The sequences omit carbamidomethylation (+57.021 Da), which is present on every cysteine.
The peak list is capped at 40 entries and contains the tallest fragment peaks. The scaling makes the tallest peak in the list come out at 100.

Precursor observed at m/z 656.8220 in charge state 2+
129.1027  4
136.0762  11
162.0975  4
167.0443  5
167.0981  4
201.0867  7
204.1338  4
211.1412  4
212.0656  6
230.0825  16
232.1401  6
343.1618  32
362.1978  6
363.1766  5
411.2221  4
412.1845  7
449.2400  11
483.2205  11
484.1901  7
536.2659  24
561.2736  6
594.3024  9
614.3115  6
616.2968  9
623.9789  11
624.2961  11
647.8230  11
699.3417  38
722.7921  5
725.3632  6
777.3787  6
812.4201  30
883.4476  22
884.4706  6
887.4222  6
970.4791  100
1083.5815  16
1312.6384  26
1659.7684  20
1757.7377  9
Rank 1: NDISALYSSGASK
Posterior probability: 0.99
Calculated mass: 1311.6307 Da
Precursor mass error: -0.9 ppm
Matched intensity: 69%
Bonds covered: 8 of 12
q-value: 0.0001
Measured neutral mass: 1311.629 Da
Peak identities: y10 970.4791; y7 699.3417; b3 343.1618; y8 812.4201; precursor 1312.6384; y6 536.2659; y9 883.4476; y11 1083.5815; imm Y 136.0762; y5 449.2400; b5-H2O 483.2205; precursor-H2O++ 647.8230; b4-H2O 412.1845; b2-H2O 212.0656; y4 362.1978; b6 614.3115; b7 777.3787; y1-H2O 129.1027

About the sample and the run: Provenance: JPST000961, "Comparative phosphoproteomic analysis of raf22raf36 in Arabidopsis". Biological source: Arabidopsis thaliana. Phosphopeptide-enriched protein digests from Arabidopsis plants analysed by LC-MS/MS on a TripleTOF 5600. Peptides were generated by digestion with trypsin. These spectra were measured on TripleTOF 5600.